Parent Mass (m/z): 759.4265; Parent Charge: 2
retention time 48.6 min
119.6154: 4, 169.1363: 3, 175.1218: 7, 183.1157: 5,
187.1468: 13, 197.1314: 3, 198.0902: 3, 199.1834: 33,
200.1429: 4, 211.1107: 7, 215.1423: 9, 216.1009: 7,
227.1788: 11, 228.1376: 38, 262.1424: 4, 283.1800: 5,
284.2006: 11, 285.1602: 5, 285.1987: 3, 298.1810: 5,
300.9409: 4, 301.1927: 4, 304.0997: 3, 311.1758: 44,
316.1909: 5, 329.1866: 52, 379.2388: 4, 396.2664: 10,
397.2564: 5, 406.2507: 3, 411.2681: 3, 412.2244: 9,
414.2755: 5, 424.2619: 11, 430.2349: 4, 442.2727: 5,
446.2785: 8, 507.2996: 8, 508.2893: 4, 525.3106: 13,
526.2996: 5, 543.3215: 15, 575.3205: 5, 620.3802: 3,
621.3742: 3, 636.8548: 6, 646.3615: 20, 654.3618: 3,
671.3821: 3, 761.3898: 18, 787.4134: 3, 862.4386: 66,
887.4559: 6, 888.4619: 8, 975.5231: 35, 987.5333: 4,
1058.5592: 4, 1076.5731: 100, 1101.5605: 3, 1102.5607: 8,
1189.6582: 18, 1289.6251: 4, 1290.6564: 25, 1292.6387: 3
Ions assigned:
- 175.1218: y1
- 446.2785: y4
- 575.3205: y5
- 646.3615: y6
- 761.3898: y7
- 862.4386: y8
- 975.5231: y9
- 1076.5731: y10
- 1189.6582: y11
- 228.1376: b2
- 329.1866: b3
- 442.2727: b4
- 543.3215: b5
- 1058.5592: y10-H2O
- 636.8548: y12-H2O²⁺
- 211.1107: b2-NH3
- 311.1758: b3-H2O
- 424.2619: b4-H2O
- 525.3106: b5-H2O
- 526.2996: b5-NH3
- 200.1429: a2
- 301.1927: a3
- 414.2755: a4
- 187.1468: int(TI-CO)
- 197.1314: int(TI-H2O)
- 198.0902: int(NT-H2O)
- 215.1423: int(TI)
- 216.1009: int(NT)
- 298.1810: int(TIT-H2O)
- 316.1909: int(TIT)
- 430.2349: int(NTIT)
Rank 1: LNTITITDAETAVR (0.99)
Precursor error: +18.9 ppm; Backbone bonds with an ion: 10 of 13; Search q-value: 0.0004; Precursor neutral mass: 1516.838 Da
Another precursor seems to contribute: IIGMDVTDQPALDK, 2+, precursor 758.40. Ions: b2 227.1788, y2 262.1424, b3 284.2006, y6 671.3821, y8 887.4559, y10 1101.5605, y12 1289.6251

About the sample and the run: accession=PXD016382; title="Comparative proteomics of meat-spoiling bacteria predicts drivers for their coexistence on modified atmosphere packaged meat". Sample details: material: bacterial cells; medium: meat simulation medium; time: exponential growth phase. Peptides were produced with trypsin as the protease. The spectra come from Q Exactive HF-X, and fragmentation was by HCD.